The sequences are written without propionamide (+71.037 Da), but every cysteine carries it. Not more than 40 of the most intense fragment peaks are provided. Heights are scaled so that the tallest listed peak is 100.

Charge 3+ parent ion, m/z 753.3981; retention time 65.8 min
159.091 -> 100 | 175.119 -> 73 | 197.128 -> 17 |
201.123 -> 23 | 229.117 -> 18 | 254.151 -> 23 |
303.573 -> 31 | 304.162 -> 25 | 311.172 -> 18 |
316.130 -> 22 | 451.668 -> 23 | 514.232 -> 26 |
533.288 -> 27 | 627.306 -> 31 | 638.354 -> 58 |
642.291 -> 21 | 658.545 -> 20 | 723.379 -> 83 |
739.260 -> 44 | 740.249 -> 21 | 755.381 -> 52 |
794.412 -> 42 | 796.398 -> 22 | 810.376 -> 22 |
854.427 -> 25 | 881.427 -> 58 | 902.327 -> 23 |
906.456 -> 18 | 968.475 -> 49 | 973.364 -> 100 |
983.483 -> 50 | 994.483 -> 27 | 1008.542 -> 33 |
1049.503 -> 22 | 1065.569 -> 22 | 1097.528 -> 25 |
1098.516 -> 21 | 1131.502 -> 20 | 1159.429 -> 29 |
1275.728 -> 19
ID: M(ox)GLVD(-h2o)QLVEPLGPGVKPPEER
Probability correct: 85%
Other possibilities: anything else (confidence 15%)
Elemental formula: C100H164N26O31S
Precursor mass error: -2.3 ppm
Share of listed intensity explained: 36%
Backbone bonds with an ion: 10 of 20
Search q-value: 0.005
Precursor neutral mass: 2257.172 Da
Residues whose order the peaks leave open: M1-D5, P10-L11, P13-K16, P17-E19
Marked peaks: y1 +R (175.119) | y2 +E (304.162) | y5 +PPE (627.306) | y9 (1008.542) | y10 +G (1065.569) | y10++ (533.288) | y12 +PL (1275.728) | y12++ (638.354) | b5 (514.232) | b6 +Q (642.291) | b7 +L (755.381) | b8 +V (854.427) | b9 +E (983.483) | b3-CH4SO (254.151) | int. GPGV (311.172)

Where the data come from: Taxon: Bos taurus. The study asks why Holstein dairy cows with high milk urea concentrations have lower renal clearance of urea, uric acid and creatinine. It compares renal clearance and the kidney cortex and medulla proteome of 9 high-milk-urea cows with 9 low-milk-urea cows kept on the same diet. Experimental condition: strain: German Holstein; material: kidney cortex and medulla; medium: total mixed ration, 15% crude protein. Protease for the digest: trypsin. Spectra from Q Exactive HF.